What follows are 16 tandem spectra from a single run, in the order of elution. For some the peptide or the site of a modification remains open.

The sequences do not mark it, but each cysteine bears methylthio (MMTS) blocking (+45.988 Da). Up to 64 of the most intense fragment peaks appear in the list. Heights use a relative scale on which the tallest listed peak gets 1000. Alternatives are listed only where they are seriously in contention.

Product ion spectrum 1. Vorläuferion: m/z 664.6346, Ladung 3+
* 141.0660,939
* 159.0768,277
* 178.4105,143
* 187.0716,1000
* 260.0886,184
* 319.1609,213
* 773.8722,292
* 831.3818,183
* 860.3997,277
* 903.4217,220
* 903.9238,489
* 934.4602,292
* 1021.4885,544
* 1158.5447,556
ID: ADSGDTSSIHSSANNTKGDK
Estimated confidence: probable, 90%
Calculated monoisotopic mass: 1990.8828 Da
Cleavages seen: 7 of 19
Explained peaks:
159.0768 → a2
187.0716 → b2
260.0886 → internal-DSG
319.1609 → y3
773.8722 → y15++
831.3818 → y16++
903.4217 → y18++
934.4602 → y9
1021.4885 → y10
1158.5447 → y11

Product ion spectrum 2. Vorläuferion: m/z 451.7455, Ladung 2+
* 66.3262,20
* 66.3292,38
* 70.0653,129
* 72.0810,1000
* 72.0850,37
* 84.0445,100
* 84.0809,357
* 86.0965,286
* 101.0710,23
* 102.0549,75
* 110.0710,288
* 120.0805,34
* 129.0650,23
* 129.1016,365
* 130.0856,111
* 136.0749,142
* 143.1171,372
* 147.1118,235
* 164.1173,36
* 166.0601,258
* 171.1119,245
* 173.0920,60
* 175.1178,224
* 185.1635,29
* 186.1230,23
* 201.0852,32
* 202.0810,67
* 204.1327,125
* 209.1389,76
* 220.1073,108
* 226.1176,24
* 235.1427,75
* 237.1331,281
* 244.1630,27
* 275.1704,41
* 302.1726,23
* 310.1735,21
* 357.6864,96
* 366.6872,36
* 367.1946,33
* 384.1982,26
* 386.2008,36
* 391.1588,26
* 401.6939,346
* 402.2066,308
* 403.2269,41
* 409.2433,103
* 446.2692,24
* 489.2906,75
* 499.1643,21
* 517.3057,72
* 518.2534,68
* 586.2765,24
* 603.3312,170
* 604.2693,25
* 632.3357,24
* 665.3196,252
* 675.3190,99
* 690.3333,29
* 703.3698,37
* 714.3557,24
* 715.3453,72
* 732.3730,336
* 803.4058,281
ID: VAENWRK
Estimated confidence: confident, 98%
Calculated monoisotopic mass: 901.4770 Da
Cleavages seen: 5 of 6
Explained peaks:
72.0810 → imm. V
84.0445 → imm. E-H2O
84.0809 → imm. K-NH3
102.0549 → imm. E
129.1016 → y1-H2O
130.0856 → y1-NH3
143.1171 → a2
147.1118 → y1
171.1119 → b2
173.0920 → internal-AE-CO
201.0852 → internal-AE
302.1726 → y4++
357.6864 → y5-H2O++
366.6872 → y5++
402.2066 → y6++
489.2906 → y3
603.3312 → y4
714.3557 → y5-H2O
715.3453 → y5-NH3
732.3730 → y5
803.4058 → y6
Further peaks fit a co-eluting peptide: VHFDQAGK (2+), giving y2 204.1327, b2 237.1331, y3 275.1704, b3 384.1982, y4 403.2269, y5 518.2534, y6 665.3196

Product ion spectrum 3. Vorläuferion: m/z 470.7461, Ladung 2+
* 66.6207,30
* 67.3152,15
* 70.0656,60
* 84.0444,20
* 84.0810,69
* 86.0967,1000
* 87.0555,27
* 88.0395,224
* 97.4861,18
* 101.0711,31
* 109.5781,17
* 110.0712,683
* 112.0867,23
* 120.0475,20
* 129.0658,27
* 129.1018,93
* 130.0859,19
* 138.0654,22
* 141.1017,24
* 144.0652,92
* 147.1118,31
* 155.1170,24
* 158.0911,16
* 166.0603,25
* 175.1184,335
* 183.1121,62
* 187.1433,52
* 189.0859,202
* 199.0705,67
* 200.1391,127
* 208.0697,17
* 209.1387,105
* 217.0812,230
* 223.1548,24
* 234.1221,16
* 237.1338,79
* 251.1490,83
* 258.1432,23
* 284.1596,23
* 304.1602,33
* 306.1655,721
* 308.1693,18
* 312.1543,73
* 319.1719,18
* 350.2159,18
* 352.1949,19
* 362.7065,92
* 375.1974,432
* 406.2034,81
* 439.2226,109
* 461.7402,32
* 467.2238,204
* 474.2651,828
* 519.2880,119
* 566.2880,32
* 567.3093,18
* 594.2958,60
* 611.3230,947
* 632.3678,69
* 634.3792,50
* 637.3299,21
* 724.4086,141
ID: DTIHVAER
Estimated confidence: confident, 99%
Calculated monoisotopic mass: 939.4774 Da
Cleavages seen: 6 of 7
Explained peaks:
84.0444 → imm. E-H2O
86.0967 → imm. L/I
88.0395 → a1
110.0712 → imm. H
112.0867 → imm. R-NH3
158.0911 → y1-NH3
175.1184 → y1
189.0859 → a2
199.0705 → b2-H2O
209.1387 → internal-HV-CO
217.0812 → b2
223.1548 → internal-IH-CO
237.1338 → internal-HV
251.1490 → internal-IH
304.1602 → y2
306.1655 → y5++
308.1693 → internal-HVA
312.1543 → b3-H2O
350.2159 → internal-IHV
352.1949 → internal-TIH
362.7065 → y6++
375.1974 → y3
461.7402 → precursor-H2O++
467.2238 → b4
474.2651 → y4
566.2880 → b5
594.2958 → y5-NH3
611.3230 → y5
637.3299 → b6
724.4086 → y6

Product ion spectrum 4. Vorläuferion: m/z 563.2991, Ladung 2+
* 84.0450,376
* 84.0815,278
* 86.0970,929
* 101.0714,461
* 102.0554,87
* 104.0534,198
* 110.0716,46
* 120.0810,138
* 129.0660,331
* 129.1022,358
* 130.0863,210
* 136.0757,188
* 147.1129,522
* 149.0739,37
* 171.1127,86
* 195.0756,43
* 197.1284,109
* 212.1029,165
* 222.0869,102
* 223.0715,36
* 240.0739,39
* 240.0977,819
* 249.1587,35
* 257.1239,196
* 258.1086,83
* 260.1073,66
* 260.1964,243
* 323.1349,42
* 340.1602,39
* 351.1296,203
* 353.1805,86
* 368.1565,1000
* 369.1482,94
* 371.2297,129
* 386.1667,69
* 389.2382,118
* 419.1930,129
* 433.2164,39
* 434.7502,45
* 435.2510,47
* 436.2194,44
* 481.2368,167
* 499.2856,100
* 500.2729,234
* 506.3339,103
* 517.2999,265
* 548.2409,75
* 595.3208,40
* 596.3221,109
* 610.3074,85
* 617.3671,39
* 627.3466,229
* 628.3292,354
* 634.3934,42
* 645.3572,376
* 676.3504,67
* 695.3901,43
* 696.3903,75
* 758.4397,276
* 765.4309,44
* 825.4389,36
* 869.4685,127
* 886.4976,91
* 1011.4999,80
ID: [-17.0265]-QQQLQQELK
Estimated confidence: confident, 99%
Calculated monoisotopic mass: 1124.5826 Da
Cleavages seen: 7 of 8
Explained peaks:
84.0450 → a1
84.0815 → imm. K-NH3
86.0970 → imm. L/I
101.0714 → imm. Q
102.0554 → imm. E
129.1022 → y1-H2O
130.0863 → y1-NH3
147.1129 → y1
212.1029 → a2
222.0869 → b2-H2O
223.0715 → b2-NH3
240.0977 → b2
257.1239 → internal-QQ
258.1086 → internal-QE
260.1964 → y2
340.1602 → a3
351.1296 → b3-NH3
368.1565 → b3
371.2297 → y3-H2O
386.1667 → internal-QQE
389.2382 → y3
434.7502 → y7-H2O++
435.2510 → y7-H2O++ iso1
481.2368 → b4
499.2856 → y4-H2O
500.2729 → y4-NH3
517.2999 → y4
627.3466 → y5-H2O
628.3292 → y5-NH3
645.3572 → y5
758.4397 → y6
869.4685 → y7-NH3
886.4976 → y7

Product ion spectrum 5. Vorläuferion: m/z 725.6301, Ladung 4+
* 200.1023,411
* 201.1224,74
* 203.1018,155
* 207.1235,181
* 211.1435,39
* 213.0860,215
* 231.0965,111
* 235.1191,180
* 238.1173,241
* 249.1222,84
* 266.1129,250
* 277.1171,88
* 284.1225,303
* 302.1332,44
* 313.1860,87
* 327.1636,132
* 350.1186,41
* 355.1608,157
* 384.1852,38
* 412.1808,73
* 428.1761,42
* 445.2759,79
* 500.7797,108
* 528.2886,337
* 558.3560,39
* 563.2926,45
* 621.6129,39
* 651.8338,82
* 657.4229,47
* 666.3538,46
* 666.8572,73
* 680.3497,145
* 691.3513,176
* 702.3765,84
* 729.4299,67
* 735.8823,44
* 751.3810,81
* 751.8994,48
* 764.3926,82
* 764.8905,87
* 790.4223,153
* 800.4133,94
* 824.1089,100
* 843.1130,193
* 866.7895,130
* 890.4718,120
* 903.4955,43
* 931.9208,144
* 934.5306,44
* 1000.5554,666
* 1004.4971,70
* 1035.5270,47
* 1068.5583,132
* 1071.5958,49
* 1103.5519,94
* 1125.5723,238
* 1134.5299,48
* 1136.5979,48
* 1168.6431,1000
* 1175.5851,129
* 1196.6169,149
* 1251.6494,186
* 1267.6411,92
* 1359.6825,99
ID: ETAAGPANIRPYAGQPHPAPLVYPQQR
Estimated confidence: probable, 90%
Calculated monoisotopic mass: 2898.4889 Da
Cleavages seen: 11 of 26
Explained peaks:
200.1023 → internal-AAG
203.1018 → a2
207.1235 → internal-PH-CO
211.1435 → internal-PL
213.0860 → b2-H2O
231.0965 → b2
235.1191 → internal-PH
284.1225 → b3-H2O
302.1332 → b3
355.1608 → b4-H2O
412.1808 → b5-H2O
500.7797 → y8++
528.2886 → y4
691.3513 → y5
790.4223 → y6
824.1089 → y22+++
843.1130 → y23+++
866.7895 → y24+++
890.4718 → y25+++
903.4955 → y7
1000.5554 → y8
1071.5958 → y9
1168.6431 → y10

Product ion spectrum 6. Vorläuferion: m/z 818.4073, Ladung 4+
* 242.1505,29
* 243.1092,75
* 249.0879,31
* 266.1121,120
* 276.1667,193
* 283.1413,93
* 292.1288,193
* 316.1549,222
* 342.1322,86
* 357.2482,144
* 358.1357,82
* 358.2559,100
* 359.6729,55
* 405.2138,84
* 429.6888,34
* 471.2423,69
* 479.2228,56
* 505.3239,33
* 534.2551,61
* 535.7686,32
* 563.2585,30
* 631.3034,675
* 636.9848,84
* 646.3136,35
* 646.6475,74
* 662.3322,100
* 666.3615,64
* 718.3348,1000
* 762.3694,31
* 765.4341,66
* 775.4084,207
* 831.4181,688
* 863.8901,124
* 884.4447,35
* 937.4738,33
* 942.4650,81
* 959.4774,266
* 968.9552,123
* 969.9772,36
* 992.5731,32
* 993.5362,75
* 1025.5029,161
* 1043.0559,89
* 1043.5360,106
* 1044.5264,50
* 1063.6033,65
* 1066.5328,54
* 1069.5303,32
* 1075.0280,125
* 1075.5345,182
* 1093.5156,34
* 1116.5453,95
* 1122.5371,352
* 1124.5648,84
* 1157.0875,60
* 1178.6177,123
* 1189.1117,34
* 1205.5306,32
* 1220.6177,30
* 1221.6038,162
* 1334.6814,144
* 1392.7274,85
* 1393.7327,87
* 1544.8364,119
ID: NPAPM[+15.9949]HGHVILGSDHM[+15.9949]PILVYQISPEETR
Estimated confidence: confident, 99%
Calculated monoisotopic mass: 3269.5962 Da
Cleavages seen: 16 of 28
Explained peaks:
242.1505 → internal-QI
266.1121 → b3-NH3
276.1667 → y2
283.1413 → b3
292.1288 → internal-YQ
316.1549 → y5++
359.6729 → y6++
405.2138 → y3
429.6888 → b8++
471.2423 → y8-H2O++
479.2228 → b9++
534.2551 → y4
535.7686 → b10++
631.3034 → y5
646.3136 → b18+++
646.6475 → b18+++ iso1
718.3348 → y6
831.4181 → y7
863.8901 → b16++
942.4650 → y8-NH3
959.4774 → y8
968.9552 → b18++
1025.5029 → b19++
1044.5264 → y18++
1066.5328 → b20-NH3++
1075.0280 → b20++
1075.5345 → b20++ iso1
1122.5371 → y9
1220.6177 → b22++
1221.6038 → y10
1334.6814 → y11
1544.8364 → y13

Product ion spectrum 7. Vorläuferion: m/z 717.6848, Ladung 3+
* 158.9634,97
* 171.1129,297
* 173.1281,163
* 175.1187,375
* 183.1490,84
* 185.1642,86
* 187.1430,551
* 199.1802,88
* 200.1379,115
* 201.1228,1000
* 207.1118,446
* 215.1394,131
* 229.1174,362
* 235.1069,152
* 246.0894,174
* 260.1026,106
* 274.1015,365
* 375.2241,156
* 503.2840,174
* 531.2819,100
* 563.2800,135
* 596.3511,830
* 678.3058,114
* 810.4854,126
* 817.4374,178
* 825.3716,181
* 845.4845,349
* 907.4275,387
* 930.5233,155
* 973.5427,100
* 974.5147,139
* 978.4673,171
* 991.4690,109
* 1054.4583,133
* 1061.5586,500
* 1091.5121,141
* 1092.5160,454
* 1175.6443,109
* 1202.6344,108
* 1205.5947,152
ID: GIM[+15.9949]NISNTGGEMLTNVQVEK
Estimated confidence: likely, 80%
Other contenders: GIMNISNTGGEM[+15.9949]LTNVQVEK [unlikely, 10%]
Too few site-determining ions to place the modification firmly.
Explained peaks for the first candidate:
171.1129 → b2
375.2241 → y3
503.2840 → y4
531.2819 → y9++
817.4374 → y7
930.5233 → y8
1061.5586 → y9

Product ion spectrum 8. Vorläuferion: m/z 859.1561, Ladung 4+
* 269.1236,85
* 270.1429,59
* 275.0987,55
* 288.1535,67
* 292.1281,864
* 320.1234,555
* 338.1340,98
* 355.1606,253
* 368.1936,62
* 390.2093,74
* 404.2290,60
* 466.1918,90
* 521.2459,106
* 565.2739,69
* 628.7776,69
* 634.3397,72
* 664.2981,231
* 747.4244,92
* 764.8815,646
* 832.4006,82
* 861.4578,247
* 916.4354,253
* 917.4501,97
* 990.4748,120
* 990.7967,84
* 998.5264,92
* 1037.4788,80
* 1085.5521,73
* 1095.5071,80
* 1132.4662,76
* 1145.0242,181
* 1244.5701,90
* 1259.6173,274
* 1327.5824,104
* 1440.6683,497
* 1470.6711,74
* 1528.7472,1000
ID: SSYQPVSTTNFEHENAIPTASSSHNLLMSQR
Estimated confidence: probable, 90%
Calculated monoisotopic mass: 3432.6004 Da
Cleavages seen: 11 of 30
Explained peaks:
270.1429 → internal-PTA
288.1535 → internal-VST
292.1281 → internal-YQ
320.1234 → b3-H2O
338.1340 → b3
390.2093 → y3
466.1918 → b4
521.2459 → y4
634.3397 → y5
747.4244 → y6
764.8815 → y14++
861.4578 → y7
998.5264 → y8
1085.5521 → y9
1259.6173 → y11
1528.7472 → y14

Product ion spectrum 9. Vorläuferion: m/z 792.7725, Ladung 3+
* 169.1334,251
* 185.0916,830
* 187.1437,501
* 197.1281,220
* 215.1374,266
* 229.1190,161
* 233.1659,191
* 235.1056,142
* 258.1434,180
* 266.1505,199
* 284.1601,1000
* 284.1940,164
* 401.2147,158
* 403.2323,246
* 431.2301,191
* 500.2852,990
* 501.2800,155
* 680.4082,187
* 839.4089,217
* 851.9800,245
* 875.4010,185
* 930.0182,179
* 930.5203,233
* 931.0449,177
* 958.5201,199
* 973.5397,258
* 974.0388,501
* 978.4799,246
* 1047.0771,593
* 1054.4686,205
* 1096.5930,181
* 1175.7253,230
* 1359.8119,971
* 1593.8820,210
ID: SPVFSGVTNQPSPIRPVLPQQK
Estimated confidence: probable, 90%
Calculated monoisotopic mass: 2375.2961 Da
Cleavages seen: 9 of 21
Explained peaks:
169.1334 → internal-PV-CO
185.0916 → b2
197.1281 → internal-PV
235.1056 → internal-FS
258.1434 → y2-NH3
266.1505 → b3-H2O
284.1601 → b3
403.2323 → y3
431.2301 → b4
500.2852 → y4
680.4082 → y12++
851.9800 → y15++
930.0182 → y17++
930.5203 → y17++ iso1
973.5397 → y18++
974.0388 → y18++ iso1
1047.0771 → y19++
1096.5930 → y20++
1175.7253 → y10
1359.8119 → y12

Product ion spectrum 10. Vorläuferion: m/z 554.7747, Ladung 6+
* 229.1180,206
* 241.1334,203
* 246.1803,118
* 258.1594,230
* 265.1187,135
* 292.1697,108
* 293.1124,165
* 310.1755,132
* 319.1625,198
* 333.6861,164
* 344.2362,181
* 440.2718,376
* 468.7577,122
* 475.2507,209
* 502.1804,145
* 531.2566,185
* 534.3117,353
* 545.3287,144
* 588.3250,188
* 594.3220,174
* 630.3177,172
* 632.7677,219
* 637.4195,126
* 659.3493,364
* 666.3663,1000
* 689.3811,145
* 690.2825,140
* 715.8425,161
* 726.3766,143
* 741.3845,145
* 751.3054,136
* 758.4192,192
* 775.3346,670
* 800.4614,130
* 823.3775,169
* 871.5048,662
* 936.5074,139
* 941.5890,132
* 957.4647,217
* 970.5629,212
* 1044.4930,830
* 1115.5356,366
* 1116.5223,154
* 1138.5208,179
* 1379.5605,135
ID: VLKPGGTFAVYEWVMTDKYDENNPEHRK
Estimated confidence: probable, 90%
Calculated monoisotopic mass: 3322.6081 Da
Cleavages seen: 7 of 27
Explained peaks:
333.6861 → y5++
440.2718 → y3
531.2566 → internal-PGGTFA
666.3663 → y5
800.4614 → b8
823.3775 → y13++
871.5048 → b9
970.5629 → b10
1138.5208 → y9

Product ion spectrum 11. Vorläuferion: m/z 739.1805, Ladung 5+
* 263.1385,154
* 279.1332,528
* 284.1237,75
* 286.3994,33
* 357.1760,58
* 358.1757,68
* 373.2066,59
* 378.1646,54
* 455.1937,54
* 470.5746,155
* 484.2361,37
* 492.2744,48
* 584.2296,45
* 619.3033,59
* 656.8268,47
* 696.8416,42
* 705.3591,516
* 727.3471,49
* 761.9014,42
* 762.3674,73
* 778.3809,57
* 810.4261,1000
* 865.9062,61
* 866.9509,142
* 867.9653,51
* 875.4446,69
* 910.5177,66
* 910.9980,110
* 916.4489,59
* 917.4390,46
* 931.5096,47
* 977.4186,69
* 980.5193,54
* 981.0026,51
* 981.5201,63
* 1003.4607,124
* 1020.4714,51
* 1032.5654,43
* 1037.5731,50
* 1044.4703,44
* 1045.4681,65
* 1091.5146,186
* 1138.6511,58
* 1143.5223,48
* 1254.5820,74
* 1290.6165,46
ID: YVDQLNEDPHTHGIIVQLPLPAHLDEDRITSR
Estimated confidence: probable, 90%
Calculated monoisotopic mass: 3690.8754 Da
Cleavages seen: 9 of 31
Explained peaks:
263.1385 → b2
357.1760 → internal-DQL
378.1646 → b3
470.5746 → y12+++
619.3033 → b5
656.8268 → y11++
696.8416 → y12-NH3++
705.3591 → y12++
761.9014 → y13++
810.4261 → y14++
916.4489 → b16++
977.4186 → b8

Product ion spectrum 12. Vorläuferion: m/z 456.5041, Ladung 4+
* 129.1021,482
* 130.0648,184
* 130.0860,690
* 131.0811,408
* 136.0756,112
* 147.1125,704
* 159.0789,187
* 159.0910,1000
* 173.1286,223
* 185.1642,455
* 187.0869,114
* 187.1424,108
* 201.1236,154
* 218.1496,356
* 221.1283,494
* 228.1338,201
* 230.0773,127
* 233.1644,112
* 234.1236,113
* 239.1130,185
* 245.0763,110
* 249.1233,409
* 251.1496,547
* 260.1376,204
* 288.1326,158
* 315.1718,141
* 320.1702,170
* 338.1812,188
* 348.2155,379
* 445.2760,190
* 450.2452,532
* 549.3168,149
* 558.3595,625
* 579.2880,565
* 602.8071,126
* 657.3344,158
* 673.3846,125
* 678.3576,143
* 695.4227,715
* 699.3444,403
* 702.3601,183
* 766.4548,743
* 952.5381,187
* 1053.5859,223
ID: ASLHTFLTWAHLNLAK
Estimated confidence: confident, 99%
Calculated monoisotopic mass: 1821.9890 Da
Cleavages seen: 10 of 15
Explained peaks:
129.1021 → y1-H2O
130.0860 → y1-NH3
131.0811 → a2
147.1125 → y1
159.0789 → b2
159.0910 → imm. W
201.1236 → y2-NH3
218.1496 → y2
221.1283 → internal-TF-CO
228.1338 → internal-LN
239.1130 → internal-HT
249.1233 → internal-TF
251.1496 → internal-LH
260.1376 → internal-TW-CO
288.1326 → internal-TW
320.1702 → internal-SLH-H2O
338.1812 → internal-SLH
348.2155 → y6++
445.2760 → y4
558.3595 → y5
657.3344 → b6
695.4227 → y6
766.4548 → y7
952.5381 → y8
1053.5859 → y9

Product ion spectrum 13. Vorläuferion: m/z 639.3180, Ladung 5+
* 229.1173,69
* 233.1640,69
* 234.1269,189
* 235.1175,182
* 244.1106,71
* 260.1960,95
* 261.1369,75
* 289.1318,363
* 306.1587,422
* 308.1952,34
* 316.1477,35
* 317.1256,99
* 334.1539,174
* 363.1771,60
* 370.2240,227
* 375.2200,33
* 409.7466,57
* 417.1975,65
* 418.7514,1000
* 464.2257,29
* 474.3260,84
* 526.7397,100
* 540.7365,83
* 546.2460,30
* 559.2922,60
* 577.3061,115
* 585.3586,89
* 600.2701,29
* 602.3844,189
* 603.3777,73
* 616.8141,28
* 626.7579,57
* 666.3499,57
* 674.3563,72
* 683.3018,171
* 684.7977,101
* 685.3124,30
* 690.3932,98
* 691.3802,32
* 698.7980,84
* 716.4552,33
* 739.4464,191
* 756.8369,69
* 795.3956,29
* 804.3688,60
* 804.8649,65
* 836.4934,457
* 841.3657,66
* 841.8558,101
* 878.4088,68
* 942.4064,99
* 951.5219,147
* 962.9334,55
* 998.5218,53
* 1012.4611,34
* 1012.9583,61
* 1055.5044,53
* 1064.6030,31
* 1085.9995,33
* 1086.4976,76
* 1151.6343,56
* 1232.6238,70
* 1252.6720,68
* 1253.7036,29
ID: WFLSERPPNCHVADLETSLDPHQTLLK
Estimated confidence: probable, 90%
Calculated monoisotopic mass: 3191.5532 Da
Cleavages seen: 11 of 26
Explained peaks:
229.1173 → internal-DL
235.1175 → internal-PH
260.1960 → y2
306.1587 → a2
316.1477 → internal-SLD
334.1539 → b2
363.1771 → internal-PHQ
370.2240 → y6++
409.7466 → y7-H2O++
417.1975 → internal-TSLD
418.7514 → y7++
464.2257 → internal-PHQT
474.3260 → y4
577.3061 → internal-PHQTL
585.3586 → y5-NH3
602.3844 → y5
690.3932 → internal-PHQTLL
698.7980 → b11-NH3++
739.4464 → y6
756.8369 → b12++
836.4934 → y7
841.3657 → b14-NH3++
951.5219 → y8
1012.4611 → b17-H2O++
1012.9583 → b17-NH3++
1064.6030 → y9
1151.6343 → y10
1252.6720 → y11

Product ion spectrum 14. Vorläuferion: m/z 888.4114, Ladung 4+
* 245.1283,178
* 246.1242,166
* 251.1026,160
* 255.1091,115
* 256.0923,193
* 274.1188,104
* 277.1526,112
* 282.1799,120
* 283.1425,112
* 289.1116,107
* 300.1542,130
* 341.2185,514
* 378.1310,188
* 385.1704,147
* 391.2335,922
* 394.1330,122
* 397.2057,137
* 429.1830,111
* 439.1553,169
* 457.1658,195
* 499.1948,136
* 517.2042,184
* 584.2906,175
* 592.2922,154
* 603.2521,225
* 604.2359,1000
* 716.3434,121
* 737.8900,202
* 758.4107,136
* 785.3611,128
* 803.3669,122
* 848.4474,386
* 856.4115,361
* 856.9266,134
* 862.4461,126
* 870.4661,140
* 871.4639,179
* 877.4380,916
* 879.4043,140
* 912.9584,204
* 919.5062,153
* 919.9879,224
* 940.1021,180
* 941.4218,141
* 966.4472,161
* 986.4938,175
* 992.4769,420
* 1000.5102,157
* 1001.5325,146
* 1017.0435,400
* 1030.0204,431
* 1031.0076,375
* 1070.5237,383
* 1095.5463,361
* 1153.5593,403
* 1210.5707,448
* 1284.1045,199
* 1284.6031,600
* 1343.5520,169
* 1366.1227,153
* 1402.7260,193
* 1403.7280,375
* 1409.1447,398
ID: QGSSNFISYFDDMSFEHRPSILDGSVNEPFK
Estimated confidence: probable, 90%
Calculated monoisotopic mass: 3549.6147 Da
Cleavages seen: 14 of 30
Explained peaks:
245.1283 → a3
251.1026 → internal-SY
255.1091 → b3-H2O
256.0923 → b3-NH3
277.1526 → y2-NH3
378.1310 → internal-FDD
391.2335 → y3
457.1658 → b5-NH3
603.2521 → b6-H2O
604.2359 → b6-NH3
716.3434 → b7-H2O
803.3669 → b8-H2O
848.4474 → y15++
856.4115 → y22+++
877.4380 → y8
912.9584 → y16++
940.1021 → b25+++
966.4472 → b9-H2O
986.4938 → y17++
992.4769 → y9
1030.0204 → y18++
1095.5463 → y19++
1210.5707 → y21++
1284.1045 → y22++
1343.5520 → b12-H2O
1366.1227 → b24++
1402.7260 → y13
1409.1447 → y24++

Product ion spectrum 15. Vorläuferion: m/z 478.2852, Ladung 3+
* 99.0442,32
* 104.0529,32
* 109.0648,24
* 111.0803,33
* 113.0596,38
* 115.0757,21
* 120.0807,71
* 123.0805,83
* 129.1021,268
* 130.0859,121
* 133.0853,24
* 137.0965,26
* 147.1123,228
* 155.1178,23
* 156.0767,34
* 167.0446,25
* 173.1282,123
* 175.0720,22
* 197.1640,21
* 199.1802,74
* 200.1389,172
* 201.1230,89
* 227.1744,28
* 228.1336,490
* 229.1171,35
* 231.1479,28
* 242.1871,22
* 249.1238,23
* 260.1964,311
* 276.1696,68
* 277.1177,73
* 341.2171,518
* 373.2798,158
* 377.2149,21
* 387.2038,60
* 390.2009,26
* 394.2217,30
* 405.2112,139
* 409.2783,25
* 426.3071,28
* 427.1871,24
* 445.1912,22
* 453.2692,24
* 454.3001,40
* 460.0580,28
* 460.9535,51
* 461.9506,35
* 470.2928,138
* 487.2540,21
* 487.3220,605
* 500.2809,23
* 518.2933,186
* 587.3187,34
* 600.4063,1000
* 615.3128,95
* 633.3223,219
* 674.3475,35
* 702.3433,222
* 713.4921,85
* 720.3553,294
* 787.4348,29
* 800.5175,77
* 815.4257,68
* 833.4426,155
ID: KFELDSLINLLK
Estimated confidence: confident, 99%
Calculated monoisotopic mass: 1431.8337 Da
Cleavages seen: 10 of 11
Explained peaks:
120.0807 → imm. F
129.1021 → y1-H2O
130.0859 → y1-NH3
147.1123 → y1
173.1282 → internal-SL-CO
199.1802 → internal-LI-CO
200.1389 → internal-IN-CO
201.1230 → internal-SL
227.1744 → internal-LI
228.1336 → internal-IN
229.1171 → internal-LD
242.1871 → y2-H2O
249.1238 → internal-FE-CO
260.1964 → y2
276.1696 → b2
277.1177 → internal-FE
341.2171 → internal-LIN
373.2798 → y3
377.2149 → a3
387.2038 → b3-H2O
390.2009 → internal-FEL
405.2112 → b3
445.1912 → internal-ELDS
454.3001 → internal-LINL
470.2928 → y4-NH3
487.3220 → y4
500.2809 → b4-H2O
518.2933 → b4
600.4063 → y5
615.3128 → b5-H2O
633.3223 → b5
702.3433 → b6-H2O
713.4921 → y6
720.3553 → b6
800.5175 → y7
815.4257 → b7-H2O
833.4426 → b7

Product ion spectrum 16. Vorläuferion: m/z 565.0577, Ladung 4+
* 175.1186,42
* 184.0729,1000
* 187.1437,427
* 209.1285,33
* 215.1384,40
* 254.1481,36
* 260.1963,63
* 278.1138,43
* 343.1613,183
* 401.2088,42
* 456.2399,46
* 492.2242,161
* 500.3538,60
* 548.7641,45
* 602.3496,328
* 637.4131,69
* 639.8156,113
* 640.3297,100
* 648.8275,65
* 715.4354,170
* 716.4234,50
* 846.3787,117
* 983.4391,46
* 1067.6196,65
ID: ADSDKLSEHILSVFINDILK
Estimated confidence: probable, 90%
Calculated monoisotopic mass: 2256.2002 Da
Cleavages seen: 8 of 19
Explained peaks:
187.1437 → y3++
260.1963 → y2
343.1613 → internal-IND
492.2242 → b9++
548.7641 → b10++
602.3496 → y5
639.8156 → b12-H2O++
648.8275 → b12++
715.4354 → y6
846.3787 → b8
983.4391 → b9

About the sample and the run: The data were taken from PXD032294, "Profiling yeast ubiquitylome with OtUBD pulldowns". Taxonomy: Saccharomyces cerevisiae. Sample conditions: material: whole cell lysate, affinity pulldown eluate; medium: YPD; time: mid-exponential phase. The enzyme used for digestion was trypsin. MS/MS acquired on Q Exactive.